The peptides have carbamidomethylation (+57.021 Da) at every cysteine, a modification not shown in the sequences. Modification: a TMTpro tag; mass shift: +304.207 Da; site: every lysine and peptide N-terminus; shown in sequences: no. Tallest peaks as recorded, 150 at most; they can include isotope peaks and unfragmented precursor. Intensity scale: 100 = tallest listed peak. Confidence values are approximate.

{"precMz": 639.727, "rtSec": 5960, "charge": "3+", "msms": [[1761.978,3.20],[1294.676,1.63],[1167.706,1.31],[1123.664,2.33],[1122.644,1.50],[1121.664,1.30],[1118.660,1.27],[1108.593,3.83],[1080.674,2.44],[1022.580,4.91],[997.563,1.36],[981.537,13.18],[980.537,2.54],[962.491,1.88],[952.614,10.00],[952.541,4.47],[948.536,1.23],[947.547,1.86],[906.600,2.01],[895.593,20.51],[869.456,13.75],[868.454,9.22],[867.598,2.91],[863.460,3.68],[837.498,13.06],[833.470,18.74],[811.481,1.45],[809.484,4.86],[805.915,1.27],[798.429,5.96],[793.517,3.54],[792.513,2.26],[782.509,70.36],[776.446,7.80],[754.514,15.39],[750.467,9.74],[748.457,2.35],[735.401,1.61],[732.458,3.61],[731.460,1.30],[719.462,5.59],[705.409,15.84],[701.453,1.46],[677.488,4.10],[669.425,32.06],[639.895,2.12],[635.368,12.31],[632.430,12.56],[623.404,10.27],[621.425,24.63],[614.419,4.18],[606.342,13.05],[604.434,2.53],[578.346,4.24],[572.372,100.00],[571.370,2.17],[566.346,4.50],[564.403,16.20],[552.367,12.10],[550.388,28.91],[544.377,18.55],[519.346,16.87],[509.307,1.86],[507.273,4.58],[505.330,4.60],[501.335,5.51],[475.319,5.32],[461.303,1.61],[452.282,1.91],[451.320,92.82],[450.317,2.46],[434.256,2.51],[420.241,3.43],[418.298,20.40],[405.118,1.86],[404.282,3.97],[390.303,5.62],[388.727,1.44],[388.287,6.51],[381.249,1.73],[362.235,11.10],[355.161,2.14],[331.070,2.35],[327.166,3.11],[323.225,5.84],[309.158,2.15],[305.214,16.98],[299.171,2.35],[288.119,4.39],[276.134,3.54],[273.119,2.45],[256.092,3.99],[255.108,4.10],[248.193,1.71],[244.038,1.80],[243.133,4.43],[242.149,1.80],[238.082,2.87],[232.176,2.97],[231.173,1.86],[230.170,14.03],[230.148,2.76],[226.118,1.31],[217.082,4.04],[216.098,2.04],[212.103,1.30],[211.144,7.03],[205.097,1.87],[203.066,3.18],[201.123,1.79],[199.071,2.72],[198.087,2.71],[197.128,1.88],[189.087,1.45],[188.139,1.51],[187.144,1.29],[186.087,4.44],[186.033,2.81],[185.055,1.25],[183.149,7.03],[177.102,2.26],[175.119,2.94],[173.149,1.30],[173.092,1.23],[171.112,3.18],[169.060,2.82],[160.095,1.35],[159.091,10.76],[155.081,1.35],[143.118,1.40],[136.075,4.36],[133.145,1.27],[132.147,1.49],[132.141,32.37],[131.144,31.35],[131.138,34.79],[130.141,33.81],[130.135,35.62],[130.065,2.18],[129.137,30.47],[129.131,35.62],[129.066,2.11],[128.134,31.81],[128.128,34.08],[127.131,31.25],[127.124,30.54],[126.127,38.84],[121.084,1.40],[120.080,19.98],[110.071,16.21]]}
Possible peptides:
- GPLPLLGQSEAVK	0.99
Modified residues: only the fixed ones | Calculated mass: 1916.1592 Da | Bonds covered: 11 of 12 | Protein match: D-glutamate cyclase, mitochondrial (Dglucy, Q8BH86) | Neutral mass: 1916.159 Da | Residues the ladder does not order: P2-L3
Annotated peaks: [(451.32, "y(1)+"), (550.39, "y(2)+"), (621.43, "y(3)+"), (750.47, "y(4)+"), (837.50, "y(5)+"), (1022.58, "y(7)+"), (362.24, "b(1)+"), (572.37, "b(3)+"), (669.43, "b(4)+"), (782.51, "b(5)+"), (895.59, "b(6)+"), (952.61, "b(7)+"), (1080.67, "b(8)+"), (1167.71, "b(9)+"), (732.46, "y(4)-H2O+"), (947.55, "y(6)-H2O+"), (948.54, "y(6)-NH3+"), (544.38, "a(3)+"), (754.51, "a(5)+"), (867.60, "a(6)+"), (143.12, "int(LG-CO)"), (171.11, "int(LG)"), (183.15, "int(PL-CO)"), (186.09, "int(GQ)"), (189.09, "int(SE-CO)"), (198.09, "int(QS-H2O)"), (199.07, "int(SE-H2O)"), (211.14, "int(PL)"), (216.10, "int(QS)"), (217.08, "int(SE)"), (255.11, "int(GQS-H2O)"), (273.12, "int(GQS)"), (288.12, "int(SEA)"), (299.17, "int(LGQ)"), (381.25, "int(PLLG)"), (509.31, "int(PLLGQ)"), (305.21, "cleaved tag"), (126.13, "tag reporter"), (127.12, "tag reporter"), (127.13, "tag reporter"), (128.13, "tag reporter"), (128.13, "tag reporter"), (129.13, "tag reporter"), (129.14, "tag reporter"), (130.14, "tag reporter"), (130.14, "tag reporter"), (131.14, "tag reporter"), (131.14, "tag reporter"), (132.14, "tag reporter"), (132.15, "tag reporter"), (133.15, "tag reporter")]

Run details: The specimen is from Mus musculus. Experimental condition: material: chondrocytes; extract: total protein (unenriched); fraction: 04. Enzymatic digestion was performed using trypsin. Spectra from Orbitrap Fusion Lumos.